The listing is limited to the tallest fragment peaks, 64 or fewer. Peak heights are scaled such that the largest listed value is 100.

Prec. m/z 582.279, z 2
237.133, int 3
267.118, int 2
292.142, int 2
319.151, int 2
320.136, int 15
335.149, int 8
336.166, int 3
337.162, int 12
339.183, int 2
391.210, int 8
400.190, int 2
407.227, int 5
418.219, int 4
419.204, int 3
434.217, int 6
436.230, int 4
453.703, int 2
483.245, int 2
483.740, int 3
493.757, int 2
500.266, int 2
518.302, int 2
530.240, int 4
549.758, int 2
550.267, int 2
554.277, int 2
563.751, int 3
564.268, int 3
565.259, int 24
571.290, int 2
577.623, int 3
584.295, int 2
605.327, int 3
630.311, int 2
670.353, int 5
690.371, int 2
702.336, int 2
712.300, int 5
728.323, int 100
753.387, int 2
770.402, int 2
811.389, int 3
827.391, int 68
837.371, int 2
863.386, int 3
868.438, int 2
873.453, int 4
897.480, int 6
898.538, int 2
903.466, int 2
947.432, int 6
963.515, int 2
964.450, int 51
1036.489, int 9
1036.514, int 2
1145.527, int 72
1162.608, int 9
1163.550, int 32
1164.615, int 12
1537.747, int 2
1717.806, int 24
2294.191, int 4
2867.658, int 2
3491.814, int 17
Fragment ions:
mz,ion
335.149,y2
434.217,y3
565.259,y4
728.323,y5
827.391,y6
964.450,y7
337.162,b3
436.230,b4
947.432,y7-NH3
319.151,b3-H2O
320.136,b3-NH3
418.219,b4-H2O
419.204,b4-NH3
811.389,b7-H2O
1163.550,parent
237.133,internal HV
Interpretation: QAHVYMVC[Carbamidomethyl]R
Assignment confidence: secure
Mods: carbamidomethylation on C8 | Intensity explained: 57% | Cleavages seen: 6 of 8

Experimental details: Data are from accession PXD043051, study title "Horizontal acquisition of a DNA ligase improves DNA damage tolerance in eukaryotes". Derived from Adineta vaga. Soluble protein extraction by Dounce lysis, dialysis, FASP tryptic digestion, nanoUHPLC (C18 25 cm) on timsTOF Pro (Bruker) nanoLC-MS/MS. The sample: material: whole animal soluble protein extract. Proteins were subjected to digestion with trypsin. Instrument: timsTOF Pro.